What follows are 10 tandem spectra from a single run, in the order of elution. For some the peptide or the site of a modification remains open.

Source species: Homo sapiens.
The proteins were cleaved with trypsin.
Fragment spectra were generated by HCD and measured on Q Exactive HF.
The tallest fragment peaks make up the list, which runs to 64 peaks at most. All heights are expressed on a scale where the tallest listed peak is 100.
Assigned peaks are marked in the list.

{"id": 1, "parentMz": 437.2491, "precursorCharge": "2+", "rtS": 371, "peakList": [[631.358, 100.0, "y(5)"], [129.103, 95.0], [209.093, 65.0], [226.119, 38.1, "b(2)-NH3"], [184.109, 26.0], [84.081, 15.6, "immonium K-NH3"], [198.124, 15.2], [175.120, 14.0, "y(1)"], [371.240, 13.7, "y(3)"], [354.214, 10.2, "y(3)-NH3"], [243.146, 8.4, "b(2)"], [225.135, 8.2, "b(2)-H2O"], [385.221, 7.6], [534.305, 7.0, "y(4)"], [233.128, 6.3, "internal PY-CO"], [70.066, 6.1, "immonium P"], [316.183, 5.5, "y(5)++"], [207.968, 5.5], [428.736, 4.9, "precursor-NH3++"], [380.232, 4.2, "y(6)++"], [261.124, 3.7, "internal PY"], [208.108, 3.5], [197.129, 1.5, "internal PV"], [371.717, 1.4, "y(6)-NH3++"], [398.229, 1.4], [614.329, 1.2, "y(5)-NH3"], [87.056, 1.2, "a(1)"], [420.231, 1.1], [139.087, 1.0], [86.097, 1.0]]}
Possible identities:
- NKPYPVR (probable)
Formula: C40H64N12O10
Share of listed intensity explained: 53%

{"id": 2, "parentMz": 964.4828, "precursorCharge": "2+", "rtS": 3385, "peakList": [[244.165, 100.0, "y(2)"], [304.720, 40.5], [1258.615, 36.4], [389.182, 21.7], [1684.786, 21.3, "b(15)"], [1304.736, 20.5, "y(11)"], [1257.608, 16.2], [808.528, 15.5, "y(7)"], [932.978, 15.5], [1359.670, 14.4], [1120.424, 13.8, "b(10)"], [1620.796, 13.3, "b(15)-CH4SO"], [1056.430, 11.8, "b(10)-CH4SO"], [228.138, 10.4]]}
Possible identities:
- SSTM(+15.99)SNPDHFPQLLLPK (possible)

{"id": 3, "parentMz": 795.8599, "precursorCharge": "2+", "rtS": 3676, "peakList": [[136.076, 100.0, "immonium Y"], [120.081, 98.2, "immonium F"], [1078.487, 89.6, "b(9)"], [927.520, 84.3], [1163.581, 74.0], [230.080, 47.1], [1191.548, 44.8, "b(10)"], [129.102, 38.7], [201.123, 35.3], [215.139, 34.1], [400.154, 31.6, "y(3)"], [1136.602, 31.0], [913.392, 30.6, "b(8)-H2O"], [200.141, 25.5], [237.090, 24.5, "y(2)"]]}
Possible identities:
- RDESDINTFIYM(+15.99)A (probable)
Formula: C68H103N17O25S
Share of listed intensity explained: 53%
From protein: Cullin-5 (CUL5, Q93034)

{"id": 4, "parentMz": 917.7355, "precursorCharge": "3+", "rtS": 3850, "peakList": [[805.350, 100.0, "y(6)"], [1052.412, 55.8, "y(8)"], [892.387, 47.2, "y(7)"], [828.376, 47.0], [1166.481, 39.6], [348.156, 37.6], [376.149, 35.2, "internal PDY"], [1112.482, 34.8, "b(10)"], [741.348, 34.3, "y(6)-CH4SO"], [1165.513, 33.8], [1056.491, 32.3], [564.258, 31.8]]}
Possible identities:
- YFNAGQTC(+57.02)VAPDYVLC(+57.02)SPEM(+15.99)QER (possible)

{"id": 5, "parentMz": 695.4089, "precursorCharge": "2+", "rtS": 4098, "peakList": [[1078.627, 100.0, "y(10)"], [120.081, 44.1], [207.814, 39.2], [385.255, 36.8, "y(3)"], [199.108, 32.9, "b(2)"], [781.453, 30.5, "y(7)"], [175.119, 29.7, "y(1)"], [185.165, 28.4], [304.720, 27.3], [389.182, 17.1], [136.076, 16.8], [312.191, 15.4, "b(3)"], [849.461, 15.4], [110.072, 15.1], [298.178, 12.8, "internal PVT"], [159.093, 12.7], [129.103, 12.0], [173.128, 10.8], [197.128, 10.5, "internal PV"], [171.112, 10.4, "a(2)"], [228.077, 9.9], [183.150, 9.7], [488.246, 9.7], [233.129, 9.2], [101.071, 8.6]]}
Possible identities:
- TPIPVTPALDPLR (probable)
Formula: C64H108N16O18
Share of listed intensity explained: 49%
From protein: Dynein axonemal heavy chain 9 (DNAH9, Q9NYC9)

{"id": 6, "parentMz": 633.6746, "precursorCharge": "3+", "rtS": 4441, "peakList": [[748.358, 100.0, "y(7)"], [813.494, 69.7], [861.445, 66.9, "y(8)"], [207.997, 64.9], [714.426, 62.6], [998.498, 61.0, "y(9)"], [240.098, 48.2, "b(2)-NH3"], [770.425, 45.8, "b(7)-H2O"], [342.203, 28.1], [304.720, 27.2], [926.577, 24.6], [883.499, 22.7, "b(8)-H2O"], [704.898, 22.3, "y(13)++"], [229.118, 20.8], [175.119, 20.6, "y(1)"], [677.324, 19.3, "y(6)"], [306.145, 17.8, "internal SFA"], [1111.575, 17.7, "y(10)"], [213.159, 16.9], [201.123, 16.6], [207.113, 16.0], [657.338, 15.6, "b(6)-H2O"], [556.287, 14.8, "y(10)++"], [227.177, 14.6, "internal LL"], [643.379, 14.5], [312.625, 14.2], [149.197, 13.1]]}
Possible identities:
- QQSFALLLHLAQTESGR (probable)
Formula: C83H135N25O26
Share of listed intensity explained: 56%
From protein: Tetratricopeptide repeat protein 12 (TTC12, Q9H892)

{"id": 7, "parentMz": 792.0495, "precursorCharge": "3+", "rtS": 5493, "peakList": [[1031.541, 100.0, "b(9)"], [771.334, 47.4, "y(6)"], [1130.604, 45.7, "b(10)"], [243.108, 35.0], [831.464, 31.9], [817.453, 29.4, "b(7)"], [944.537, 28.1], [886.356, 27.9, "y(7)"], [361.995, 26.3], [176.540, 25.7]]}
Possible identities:
- LKAEDFIVDVINMDYGM(+15.99)QEK (probable)
Formula: C104H164N24O35S2
Share of listed intensity explained: 63%
From protein: Deoxynucleoside triphosphate triphosphohydrolase SAMHD1 (SAMHD1, Q9Y3Z3)

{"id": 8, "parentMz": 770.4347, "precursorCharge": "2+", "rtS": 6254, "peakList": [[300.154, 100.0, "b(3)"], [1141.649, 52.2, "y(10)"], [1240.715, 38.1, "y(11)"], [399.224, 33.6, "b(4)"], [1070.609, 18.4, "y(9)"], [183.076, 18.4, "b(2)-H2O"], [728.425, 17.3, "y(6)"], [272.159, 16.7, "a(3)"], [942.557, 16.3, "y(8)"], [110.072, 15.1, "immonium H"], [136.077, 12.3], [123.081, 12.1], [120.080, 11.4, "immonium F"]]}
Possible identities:
- (+42.01)-SAVVAQTLHVFGLR (probable)
Formula: C70H114N20O19
Share of listed intensity explained: 93%
From protein: Cilia- and flagella-associated protein 57 (CFAP57, Q96MR6)

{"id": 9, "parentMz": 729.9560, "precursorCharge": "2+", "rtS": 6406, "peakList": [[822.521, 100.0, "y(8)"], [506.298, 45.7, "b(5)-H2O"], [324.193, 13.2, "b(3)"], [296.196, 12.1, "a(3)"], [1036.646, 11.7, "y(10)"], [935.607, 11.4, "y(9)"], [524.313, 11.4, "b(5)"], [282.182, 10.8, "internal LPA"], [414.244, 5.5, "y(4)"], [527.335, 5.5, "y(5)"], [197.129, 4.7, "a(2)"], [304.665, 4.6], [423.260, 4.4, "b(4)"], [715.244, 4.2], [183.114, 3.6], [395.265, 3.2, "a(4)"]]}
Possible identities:
- (-17.03)-QLVVTLPVVLPAAR (probable)
Formula: C69H119N17O17
Share of listed intensity explained: 95%
From protein: Protein kintoun (DNAAF2, Q9NVR5)

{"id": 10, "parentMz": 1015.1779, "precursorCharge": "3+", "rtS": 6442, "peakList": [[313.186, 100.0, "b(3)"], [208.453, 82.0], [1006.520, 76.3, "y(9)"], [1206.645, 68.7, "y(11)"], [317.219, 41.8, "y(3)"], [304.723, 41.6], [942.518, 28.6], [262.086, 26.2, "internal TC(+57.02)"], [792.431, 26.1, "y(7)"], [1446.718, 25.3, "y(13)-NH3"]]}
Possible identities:
- ALQIDSFGLVTC(+57.02)FQQESLDVSQM(+15.99)ILGK (possible)